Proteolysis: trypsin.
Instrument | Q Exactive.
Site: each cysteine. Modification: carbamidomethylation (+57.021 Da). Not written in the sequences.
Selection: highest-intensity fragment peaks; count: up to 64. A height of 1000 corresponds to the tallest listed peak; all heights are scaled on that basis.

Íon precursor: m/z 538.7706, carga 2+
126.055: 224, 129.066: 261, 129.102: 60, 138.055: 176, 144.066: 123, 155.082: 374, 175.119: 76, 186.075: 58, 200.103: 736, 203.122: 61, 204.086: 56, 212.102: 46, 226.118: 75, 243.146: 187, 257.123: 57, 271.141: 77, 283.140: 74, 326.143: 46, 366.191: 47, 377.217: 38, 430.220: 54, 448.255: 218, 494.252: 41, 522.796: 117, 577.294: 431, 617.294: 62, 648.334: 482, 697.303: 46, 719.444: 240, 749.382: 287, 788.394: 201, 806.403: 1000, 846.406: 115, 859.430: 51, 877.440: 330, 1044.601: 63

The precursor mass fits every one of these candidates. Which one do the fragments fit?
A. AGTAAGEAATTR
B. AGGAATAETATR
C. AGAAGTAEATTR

Best fit: C

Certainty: 0.99
Ion assignments: y8 at 806.40, b3 at 200.10, y6 at 648.33, y5 at 577.29, y9 at 877.44, y7 at 749.38, b2 at 129.07, y4 at 448.26, y8-18 at 788.39, a4 at 243.15, b4 at 271.14, y1 at 175.12, internal GAAG at 257.12, y9-18(2+) at 430.22, y9-18 at 859.43, y7-18(2+) at 366.19, y11-18(2+) at 494.25, y3 at 377.22